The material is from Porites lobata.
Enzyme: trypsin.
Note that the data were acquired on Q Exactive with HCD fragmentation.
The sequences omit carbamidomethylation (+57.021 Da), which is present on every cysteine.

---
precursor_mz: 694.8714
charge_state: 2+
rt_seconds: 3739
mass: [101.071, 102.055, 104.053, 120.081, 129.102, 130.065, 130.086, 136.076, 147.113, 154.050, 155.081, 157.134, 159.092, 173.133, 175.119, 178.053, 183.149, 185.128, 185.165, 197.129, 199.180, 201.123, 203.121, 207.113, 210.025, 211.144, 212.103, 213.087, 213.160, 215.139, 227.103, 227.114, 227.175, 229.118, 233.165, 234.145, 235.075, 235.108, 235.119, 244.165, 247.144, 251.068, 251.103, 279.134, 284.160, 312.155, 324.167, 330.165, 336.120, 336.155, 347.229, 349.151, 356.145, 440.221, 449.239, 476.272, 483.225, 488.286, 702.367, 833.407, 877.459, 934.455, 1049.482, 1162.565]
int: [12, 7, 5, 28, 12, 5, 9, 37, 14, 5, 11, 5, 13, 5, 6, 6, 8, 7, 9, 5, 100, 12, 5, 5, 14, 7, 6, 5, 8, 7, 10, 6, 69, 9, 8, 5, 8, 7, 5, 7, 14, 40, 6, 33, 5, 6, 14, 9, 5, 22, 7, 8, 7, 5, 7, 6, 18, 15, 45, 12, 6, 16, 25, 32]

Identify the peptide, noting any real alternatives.
LLLDTMPEESIK
ID confidence: near certain

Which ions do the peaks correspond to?
147.113 = y1, 347.229 = y3, 476.272 = y4, 702.367 = y6, 833.407 = y7, 934.455 = y8, 1049.482 = y9, 1162.565 = y10, 227.175 = b2, 129.102 = y1-H2O, 130.086 = y1-NH3, 199.180 = a2, 312.155 = int(LDT-H2O), 330.165 = int(LDT), 356.145 = int(PEE), 102.055 = E immonium, 104.053 = M immonium

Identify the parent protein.
Uncharacterized protein (PLOB_00043151, A0ABN8PJJ7), residues 132 to 143.

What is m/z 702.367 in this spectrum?
m/z 702.367 = y6; the last 6 residues (PEESIK), charge 1+.

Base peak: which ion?
The signal at m/z 199.180 is annotated a2: the first 2 residues (LL), charge 1+, minus CO.